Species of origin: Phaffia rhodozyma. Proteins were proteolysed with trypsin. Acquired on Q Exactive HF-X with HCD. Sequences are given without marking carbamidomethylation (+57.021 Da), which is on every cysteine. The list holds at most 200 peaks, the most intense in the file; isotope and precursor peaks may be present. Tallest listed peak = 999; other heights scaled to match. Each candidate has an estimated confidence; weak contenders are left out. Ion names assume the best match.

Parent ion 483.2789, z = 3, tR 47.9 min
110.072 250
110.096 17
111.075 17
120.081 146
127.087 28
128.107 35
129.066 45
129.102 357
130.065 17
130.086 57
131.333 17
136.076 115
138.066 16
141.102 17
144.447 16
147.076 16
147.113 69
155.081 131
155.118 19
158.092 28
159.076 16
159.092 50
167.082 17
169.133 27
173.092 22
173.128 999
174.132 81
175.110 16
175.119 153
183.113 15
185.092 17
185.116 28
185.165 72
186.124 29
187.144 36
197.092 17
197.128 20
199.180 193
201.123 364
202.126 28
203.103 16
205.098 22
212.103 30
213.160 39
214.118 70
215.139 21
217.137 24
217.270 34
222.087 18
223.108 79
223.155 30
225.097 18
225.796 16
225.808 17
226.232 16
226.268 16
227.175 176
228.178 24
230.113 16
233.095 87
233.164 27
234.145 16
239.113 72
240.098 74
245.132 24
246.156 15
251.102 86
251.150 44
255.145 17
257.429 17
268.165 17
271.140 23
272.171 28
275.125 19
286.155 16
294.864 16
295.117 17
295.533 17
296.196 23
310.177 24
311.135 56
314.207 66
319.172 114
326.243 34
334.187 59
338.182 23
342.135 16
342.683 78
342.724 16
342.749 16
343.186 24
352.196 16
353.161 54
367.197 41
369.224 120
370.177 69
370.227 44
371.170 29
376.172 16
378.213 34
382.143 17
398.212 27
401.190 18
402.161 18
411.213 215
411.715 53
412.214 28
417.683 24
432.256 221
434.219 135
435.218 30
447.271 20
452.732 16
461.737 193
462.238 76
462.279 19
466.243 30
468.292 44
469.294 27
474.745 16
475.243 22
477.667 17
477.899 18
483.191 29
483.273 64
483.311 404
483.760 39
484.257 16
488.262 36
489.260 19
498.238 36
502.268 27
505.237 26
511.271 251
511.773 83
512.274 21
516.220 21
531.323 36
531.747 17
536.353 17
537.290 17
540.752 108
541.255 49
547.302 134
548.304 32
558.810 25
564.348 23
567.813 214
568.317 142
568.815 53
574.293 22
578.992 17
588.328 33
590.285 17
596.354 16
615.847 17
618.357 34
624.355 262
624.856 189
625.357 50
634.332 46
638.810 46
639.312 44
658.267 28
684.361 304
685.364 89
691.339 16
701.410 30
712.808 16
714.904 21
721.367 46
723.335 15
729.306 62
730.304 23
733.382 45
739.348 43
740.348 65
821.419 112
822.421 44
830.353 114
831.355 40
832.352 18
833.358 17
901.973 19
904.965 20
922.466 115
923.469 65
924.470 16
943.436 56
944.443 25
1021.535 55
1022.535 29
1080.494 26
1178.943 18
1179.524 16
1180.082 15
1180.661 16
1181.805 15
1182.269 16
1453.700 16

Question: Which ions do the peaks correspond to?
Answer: y1 at 175.119 | y2 at 246.156 | y4 at 434.219 | y5 at 547.302 | y6 at 684.361 | y6²⁺ at 342.683 | y7 at 821.419 | y7²⁺ at 411.213 | y8 at 922.466 | y8²⁺ at 461.737 | y9 at 1021.535 | y9²⁺ at 511.271 | y10²⁺ at 567.813 | y11²⁺ at 624.355 | b2 at 201.123 | b3 at 314.207 | y1-NH3 at 158.092 | y8-H2O²⁺ at 452.732 | y9-H2O²⁺ at 502.268 | y10-H2O²⁺ at 558.810 | y11-NH3²⁺ at 615.847 | b2-H2O at 183.113 | b3-H2O at 296.196 | a2 at 173.128 | int VI-CO at 185.165 | int IL-CO at 199.180 | int VI at 213.160 | int HI-CO at 223.155 | int IL at 227.175 | int TH at 239.113 | int HI at 251.150 | int HH at 275.125 | int VIL at 326.243 | int VTH at 338.182 | int THH at 376.172 | int VTHH at 475.243 | int THHI at 489.260 | immonium H at 110.072 | immonium H iso1 at 111.075 | a2 iso1 at 174.132 | b2 iso1 at 202.126 | int IL iso1 at 228.178 | y6²⁺ iso1 at 343.186 | y7²⁺ iso1 at 411.715 | y7²⁺ iso2 at 412.214 | y4 iso1 at 435.218 | y8²⁺ iso1 at 462.238 | y9²⁺ iso1 at 511.773 | y9²⁺ iso2 at 512.274 | y5 iso1 at 548.304 | y10²⁺ iso1 at 568.317 | y10²⁺ iso2 at 568.815 | y11²⁺ iso1 at 624.856 | y11²⁺ iso2 at 625.357 | y6 iso1 at 685.364 | y7 iso1 at 822.421 | y8 iso1 at 923.469 | y8 iso2 at 924.470 | y9 iso1 at 1022.535

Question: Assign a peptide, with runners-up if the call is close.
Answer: TVILVTHHIGMAR (0.99)
Probable co-eluting peptide: SGAHYSFTQVPPR/3 at m/z 482.91, with y2 at 272.171 | y3 at 369.224 | y4 at 468.292 | b5 at 516.220 | y5 at 596.354